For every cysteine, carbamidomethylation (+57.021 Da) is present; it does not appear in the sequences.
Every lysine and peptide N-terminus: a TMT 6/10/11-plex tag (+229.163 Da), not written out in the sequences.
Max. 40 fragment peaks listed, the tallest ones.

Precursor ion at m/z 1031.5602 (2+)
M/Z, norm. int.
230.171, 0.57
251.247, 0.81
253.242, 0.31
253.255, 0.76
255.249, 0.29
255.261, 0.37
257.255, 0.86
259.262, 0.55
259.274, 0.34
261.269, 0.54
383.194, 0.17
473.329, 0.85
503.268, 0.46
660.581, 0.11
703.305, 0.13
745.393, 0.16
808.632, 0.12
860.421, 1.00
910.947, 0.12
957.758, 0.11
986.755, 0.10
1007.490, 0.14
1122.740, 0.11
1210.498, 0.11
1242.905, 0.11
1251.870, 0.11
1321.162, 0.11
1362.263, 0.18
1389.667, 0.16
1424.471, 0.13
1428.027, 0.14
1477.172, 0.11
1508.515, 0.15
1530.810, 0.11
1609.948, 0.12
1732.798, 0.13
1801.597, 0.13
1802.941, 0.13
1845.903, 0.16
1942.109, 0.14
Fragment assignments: 473.329: y2 +PK; 503.268: b3 +TGD; 745.393: b5 +IE; 860.421: b6 +D; 1007.490: b7 +F; 1389.667: b11; 383.194: internal PGLD; 230.171: cleaved tag
Sequence: TGDIEDFPGLDSLPK
Confidence: 90%
Mods: only the fixed ones | Elemental formula: C87[13C]8H150N18[15N]2O30 | Precursor mass error: +1.1 ppm | Matched intensity: 31% | Backbone bonds with an ion: 6 of 14 | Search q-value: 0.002 | From protein: Rieske domain-containing protein (MGAL_10B086507, A0A8B6CDT6) | Location: 467-481 | Order taken from the database: T1-D3, I4-E5, P8-D11, S12-L13, P14-K15

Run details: In terms of species, the sample is from Mytilus galloprovincialis. The sample: material: oocytes; multiplexed conditions: seawater control, DMSO 1.5 M, ethylene glycol 1.5 M, each cryoprotectant with flash freezing or monitored slow freezing; fraction: 4. For digestion, trypsin was used. Note that the instrument was LTQ Orbitrap Elite.